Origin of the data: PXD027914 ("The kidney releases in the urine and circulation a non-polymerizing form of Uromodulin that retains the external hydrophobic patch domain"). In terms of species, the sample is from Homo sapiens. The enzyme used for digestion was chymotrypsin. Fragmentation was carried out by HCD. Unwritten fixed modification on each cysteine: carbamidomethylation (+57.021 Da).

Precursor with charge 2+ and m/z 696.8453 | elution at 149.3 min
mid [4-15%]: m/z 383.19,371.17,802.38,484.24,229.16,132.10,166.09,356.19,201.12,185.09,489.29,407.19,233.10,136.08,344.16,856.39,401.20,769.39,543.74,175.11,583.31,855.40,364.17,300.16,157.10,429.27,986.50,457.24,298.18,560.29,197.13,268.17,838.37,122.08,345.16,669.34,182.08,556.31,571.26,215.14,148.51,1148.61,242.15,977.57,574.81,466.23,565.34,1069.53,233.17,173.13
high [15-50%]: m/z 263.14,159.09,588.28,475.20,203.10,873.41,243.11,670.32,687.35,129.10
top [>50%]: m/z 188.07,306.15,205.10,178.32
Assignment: MTNQLVDALTTW
Reliability: secure, 99%
PTMs: none
Molecular formula: C61H97N15O20S
Share of listed intensity explained: 44%
Backbone bonds with an ion: 9 of 11
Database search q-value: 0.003
Source protein: Inter-alpha-trypsin inhibitor heavy chain H4 (ITIH4, Q14624)
Position in protein: 194-205
Species: Homo sapiens
Neutral mass: 1391.676 Da
Residues the ladder does not order: M1-T2, N3-Q4
Marked peaks: W immonium at 159.09, y1 at 205.10, b2 at 233.10, internal DAL at 300.16, y2 at 306.15, internal TNQ at 344.16, internal NQL at 356.19, internal DALT at 401.20, y3 at 407.19, internal TNQL at 457.24, b4 at 475.20, a5 at 560.29, b5-NH3 at 571.26, b5 at 588.28, b6-H2O at 669.34, b6-NH3 at 670.32, b6 at 687.35, b7 at 802.38, b8-H2O at 855.40, b8-NH3 at 856.39, b8 at 873.41, b9 at 986.50, b10-H2O at 1069.53